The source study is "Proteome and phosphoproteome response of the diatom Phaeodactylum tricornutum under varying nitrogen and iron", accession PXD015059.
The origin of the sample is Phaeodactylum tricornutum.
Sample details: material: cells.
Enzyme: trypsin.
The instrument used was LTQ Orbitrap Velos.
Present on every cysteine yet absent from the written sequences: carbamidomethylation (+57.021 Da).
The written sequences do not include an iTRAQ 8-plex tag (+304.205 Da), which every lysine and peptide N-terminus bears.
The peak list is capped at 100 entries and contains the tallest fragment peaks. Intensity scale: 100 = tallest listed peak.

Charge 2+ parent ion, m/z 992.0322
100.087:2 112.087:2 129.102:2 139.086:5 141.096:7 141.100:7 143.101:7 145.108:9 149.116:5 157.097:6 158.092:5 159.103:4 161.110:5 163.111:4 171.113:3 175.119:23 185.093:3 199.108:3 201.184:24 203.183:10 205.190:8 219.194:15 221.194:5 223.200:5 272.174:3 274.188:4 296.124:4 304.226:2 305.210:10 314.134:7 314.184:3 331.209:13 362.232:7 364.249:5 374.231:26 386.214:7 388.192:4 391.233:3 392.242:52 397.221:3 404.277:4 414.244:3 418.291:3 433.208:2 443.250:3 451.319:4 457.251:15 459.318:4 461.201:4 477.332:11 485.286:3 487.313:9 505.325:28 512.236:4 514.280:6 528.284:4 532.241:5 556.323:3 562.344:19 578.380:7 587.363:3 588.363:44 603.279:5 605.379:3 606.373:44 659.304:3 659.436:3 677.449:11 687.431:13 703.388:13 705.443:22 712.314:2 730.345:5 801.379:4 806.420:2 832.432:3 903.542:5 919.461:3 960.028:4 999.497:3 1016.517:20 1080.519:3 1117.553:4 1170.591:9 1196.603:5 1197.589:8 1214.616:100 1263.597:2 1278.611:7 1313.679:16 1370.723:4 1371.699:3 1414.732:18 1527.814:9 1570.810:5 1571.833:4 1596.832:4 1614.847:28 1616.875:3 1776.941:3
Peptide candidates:
  SLTVPTPSEFAAM[Oxidation]GVR - 0.99
Modified residues: oxidation on M13
Monoisotopic mass: 1982.0450 Da
Error: +2.5 ppm
Explained intensity: 60%
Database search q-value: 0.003
Measured neutral mass: 1982.050 Da
Matched peaks: y1 (175.119) | y2 (274.188) | y3 (331.209) | y10 (1080.519) | y12 (1278.611) | b1 (392.242) | b2 (505.325) | b3 (606.373) | b4 (705.443) | b6 (903.542) | y1-NH3 (158.092) | y3-NH3 (314.184) | y4-CH4SO (414.244) | y7-CH4SO (703.388) | y8-CH4SO (832.432) | y9-CH4SO (919.461) | y10-CH4SO (1016.517) | y10-NH3 2+ (532.241) | y11-CH4SO (1117.553) | y12-CH4SO (1214.616) | y13-CH4SO (1313.679) | y14-CH4SO (1414.732) | y15-CH4SO (1527.814) | b2-H2O (487.313) | b3-H2O (588.363) | b4-H2O (687.431) | a1 (364.249) | a2 (477.332) | a3 (578.380) | a4 (677.449) | prec-CH4SO 2+ (960.028) | int PSE-H2O (296.124) | int PSE (314.134) | int PSEF (461.201) | int PTPSE (512.236) | int PSEFAA (603.279) | int PTPSEF (659.304) | R-NH3 immonium (112.087) | tag ion (305.210)